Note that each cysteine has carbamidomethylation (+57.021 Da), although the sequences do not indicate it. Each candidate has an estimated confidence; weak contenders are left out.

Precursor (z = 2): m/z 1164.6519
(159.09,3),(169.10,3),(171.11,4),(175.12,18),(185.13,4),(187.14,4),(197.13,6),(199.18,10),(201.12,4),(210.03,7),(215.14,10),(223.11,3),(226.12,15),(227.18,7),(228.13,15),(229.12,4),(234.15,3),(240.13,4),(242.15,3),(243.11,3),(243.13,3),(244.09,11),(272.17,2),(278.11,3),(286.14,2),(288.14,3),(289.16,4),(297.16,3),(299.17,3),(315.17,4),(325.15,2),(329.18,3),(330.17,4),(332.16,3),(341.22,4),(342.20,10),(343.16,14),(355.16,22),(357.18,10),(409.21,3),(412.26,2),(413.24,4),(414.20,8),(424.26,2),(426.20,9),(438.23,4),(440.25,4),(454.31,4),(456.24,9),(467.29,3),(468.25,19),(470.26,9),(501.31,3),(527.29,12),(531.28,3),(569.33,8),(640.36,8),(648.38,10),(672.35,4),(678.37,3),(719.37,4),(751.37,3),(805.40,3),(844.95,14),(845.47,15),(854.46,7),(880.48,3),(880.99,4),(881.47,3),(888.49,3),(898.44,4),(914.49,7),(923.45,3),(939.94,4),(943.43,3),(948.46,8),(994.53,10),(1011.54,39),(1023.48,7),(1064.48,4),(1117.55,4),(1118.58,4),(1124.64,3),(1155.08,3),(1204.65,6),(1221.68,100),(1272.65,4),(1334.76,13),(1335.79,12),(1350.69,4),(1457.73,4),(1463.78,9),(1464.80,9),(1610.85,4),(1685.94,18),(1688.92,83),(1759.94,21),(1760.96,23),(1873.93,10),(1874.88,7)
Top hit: LLDAGVAPQEIPLPHEFLVNR, very strong
Mods: none
Elemental formula: C107H170N28O30
Monoisotopic mass: 2327.2638 Da
Error: +10.9 ppm
Share of listed intensity explained: 63%
Backbone bonds with an ion: 15 of 20
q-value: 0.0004
Neutral mass: 2327.289 Da
Order not fixed by the main ion series: P8-E10, H15-E16, L18-V19
Ion assignments: 169.10 (int(AP)); 171.11 (int(VA)); 175.12 (y1); 199.18 (a2); 201.12 (int(LD-CO)); 215.14 (int(EI-CO)); 226.12 (int(PQ)); 227.18 (b2); 228.13 (int(AGV)); 229.12 (int(LD)); 243.13 (int(EI)); 244.09 (int(DAG)); 289.16 (y2); 297.16 (int(APQ)); 299.17 (int(AGVA)); 342.20 (b3); 343.16 (int(DAGV)); 355.16 (int(PQE)); 357.18 (int(LDAG)); 413.24 (b4); 426.20 (int(APQE)); 468.25 (int(PQEI)); 470.26 (b5); 501.31 (y4); 569.33 (b6); 640.36 (b7); 648.38 (y5); 844.95 (y14++); 880.48 (y15++); 880.99 (y15++ isotope); 914.49 (y7); 994.53 (b10); 1011.54 (y8); 1204.65 (b12); 1221.68 (y10); 1334.76 (y11); 1688.92 (y14); 1759.94 (y15)

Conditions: The digest was prepared with trypsin. Run on Q Exactive.